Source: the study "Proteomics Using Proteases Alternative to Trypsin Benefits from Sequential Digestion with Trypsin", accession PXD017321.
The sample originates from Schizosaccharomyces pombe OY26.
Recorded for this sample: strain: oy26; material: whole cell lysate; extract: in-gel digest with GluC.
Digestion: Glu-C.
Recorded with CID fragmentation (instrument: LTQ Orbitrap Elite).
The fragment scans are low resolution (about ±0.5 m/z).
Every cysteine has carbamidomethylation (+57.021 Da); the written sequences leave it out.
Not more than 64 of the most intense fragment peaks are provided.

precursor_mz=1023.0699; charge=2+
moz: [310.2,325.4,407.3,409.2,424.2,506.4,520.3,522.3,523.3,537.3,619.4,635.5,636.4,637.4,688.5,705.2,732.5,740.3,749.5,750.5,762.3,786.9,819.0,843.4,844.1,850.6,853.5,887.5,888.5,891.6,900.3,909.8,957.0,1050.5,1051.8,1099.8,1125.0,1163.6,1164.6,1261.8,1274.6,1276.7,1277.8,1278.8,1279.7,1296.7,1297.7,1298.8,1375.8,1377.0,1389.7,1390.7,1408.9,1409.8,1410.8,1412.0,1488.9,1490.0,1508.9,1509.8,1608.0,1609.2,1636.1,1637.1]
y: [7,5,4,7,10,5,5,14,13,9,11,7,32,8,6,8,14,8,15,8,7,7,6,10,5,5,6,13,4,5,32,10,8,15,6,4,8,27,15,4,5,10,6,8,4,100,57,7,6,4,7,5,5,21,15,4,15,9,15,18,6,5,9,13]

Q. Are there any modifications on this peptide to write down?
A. Nope.

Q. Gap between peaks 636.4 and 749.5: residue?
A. The distance between the peaks is 113.1, which fits the residue mass of leucine or isoleucine (L/I), 113.1.

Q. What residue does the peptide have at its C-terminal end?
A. Aspartate (D).

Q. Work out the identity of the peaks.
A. 1296.7 = y12, 1409.8 = y13, 1508.9 = y14, 909.8 = y17^2, 537.3 = b5, 636.4 = b6, 749.5 = b7, 1389.7 = b14, 1488.9 = b15, 1636.1 = b16, 900.3 = b17^2, 520.3 = b5-NH3, 619.4 = b6-NH3, 732.5 = b7-NH3, 637.4 = b6 13C, 750.5 = b7 13C, 1297.7 = y12 13C, 1390.7 = b14 13C, 1410.8 = y13 13C, 1490.0 = b15 13C

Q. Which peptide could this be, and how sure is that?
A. INPLVVIPTAKGADVFYLD
Estimated probability: 0.99

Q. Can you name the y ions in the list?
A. y12, y13, y14 and y17.